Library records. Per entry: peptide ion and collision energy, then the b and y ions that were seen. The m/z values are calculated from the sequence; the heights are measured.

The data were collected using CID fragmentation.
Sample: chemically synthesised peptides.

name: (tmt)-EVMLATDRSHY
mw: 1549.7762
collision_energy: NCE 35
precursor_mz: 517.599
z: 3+
mass: [182.081, 281.640, 319.140, 359.213, 389.678, 406.172, 425.196, 458.281, 481.738, 562.273, 573.313, 589.322, 596.793, 616.829, 677.300, 685.358, 702.406, 773.443, 778.348, 849.385, 962.469, 989.518]
height: [7, 9, 2, 2, 8, 1, 10, 11, 6, 2, 7, 32, 2, 21, 14, 100, 20, 8, 18, 12, 2, 5]
ion: ["y1", "y4^2", "y2", "b1", "y6^2", "y3", "y7^2", "b2", "y8^2", "y4", "b8^2", "b3", "y10^2", "b9^2", "y5", "b10^2", "b4", "b5", "y6", "y7", "y8", "b7"]

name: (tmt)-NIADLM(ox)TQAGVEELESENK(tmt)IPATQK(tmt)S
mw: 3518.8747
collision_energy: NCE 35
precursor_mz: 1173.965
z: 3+
mass: [457.297, 528.334, 591.366, 643.361, 665.927, 692.414, 722.948, 756.445, 830.985, 860.504, 895.507, 903.481, 952.049, 973.588, 1016.570, 1132.587, 1159.136, 1194.655, 1203.624, 1274.154, 1309.208, 1330.846, 1359.714, 1439.268, 1444.889, 1488.757, 1496.781, 1532.300, 1588.842]
height: [5, 10, 5, 57, 5, 5, 14, 14, 19, 100, 10, 5, 24, 19, 10, 14, 14, 10, 10, 19, 10, 76, 5, 14, 5, 10, 10, 10, 5]
ion: ["b2", "b3", "y3", "b4", "y8^2", "y4", "y9^2", "b5", "y11^2", "y6", "y12^2", "b6", "y13^2", "y7", "y14^2", "b8", "y17^2", "y18^2", "b9", "b19^2", "y20^2", "y8", "b11", "y22^2", "y9", "b12", "y23^2", "y24^2", "y25^2"]

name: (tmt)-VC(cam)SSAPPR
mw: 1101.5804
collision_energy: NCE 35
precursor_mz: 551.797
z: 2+
mass: [175.119, 272.172, 329.239, 369.224, 387.682, 440.262, 489.269, 527.294, 576.301, 614.326, 663.333, 734.370, 774.356, 831.423, 928.476]
height: [12, 6, 17, 23, 3, 13, 15, 19, 11, 14, 35, 100, 53, 10, 8]
ion: ["y1", "y2", "b1", "y3", "y7^2", "y4", "b2", "y5", "b3", "y6", "b4", "b5", "y7", "b6", "b7"]

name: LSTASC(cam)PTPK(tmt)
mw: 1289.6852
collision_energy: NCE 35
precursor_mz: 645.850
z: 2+
mass: [373.208, 376.276, 416.233, 459.749, 460.240, 473.328, 495.268, 545.792, 574.376, 589.308, 620.271, 671.429, 818.371, 831.460, 918.492, 989.529]
height: [4, 4, 9, 5, 6, 29, 4, 18, 5, 13, 26, 100, 6, 16, 14, 2]
ion: ["b4", "y1", "y5^2", "y6^2", "b5", "y2", "y7^2", "y8^2", "y3", "y9^2", "b6", "y4", "b8", "y5", "y6", "y7"]

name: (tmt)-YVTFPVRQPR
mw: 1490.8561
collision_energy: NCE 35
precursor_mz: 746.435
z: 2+
mass: [272.172, 393.234, 400.230, 492.302, 546.824, 550.322, 556.331, 593.350, 610.853, 659.379, 752.453, 899.521, 936.539, 1000.569, 1092.640, 1099.637, 1220.699, 1317.752]
height: [23, 100, 15, 77, 69, 15, 8, 77, 31, 54, 15, 31, 31, 38, 46, 31, 31, 31]
ion: ["y2", "b1", "y3", "b2", "b7^2", "y9^2", "y4", "b3", "b8^2", "b9^2", "y6", "y7", "b6", "y8", "b7", "y9", "b8", "b9"]